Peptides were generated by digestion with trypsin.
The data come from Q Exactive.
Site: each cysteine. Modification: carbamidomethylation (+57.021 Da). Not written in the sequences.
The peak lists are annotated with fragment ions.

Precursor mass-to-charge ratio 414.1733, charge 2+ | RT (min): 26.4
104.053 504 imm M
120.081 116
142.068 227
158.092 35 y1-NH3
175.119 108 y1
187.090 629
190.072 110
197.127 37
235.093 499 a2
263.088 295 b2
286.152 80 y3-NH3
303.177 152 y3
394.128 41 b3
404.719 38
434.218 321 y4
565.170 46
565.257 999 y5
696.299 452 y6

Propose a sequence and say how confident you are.
MMMMAGR
Est. probability: 99%

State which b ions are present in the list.
b2 and b3.

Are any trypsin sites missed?
The peptide contains none.

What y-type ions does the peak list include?
y1, y3, y4, y5 and y6.

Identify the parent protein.
ADP/ATP translocase (BN1205_001930, B9PRA8), residues 255 to 261.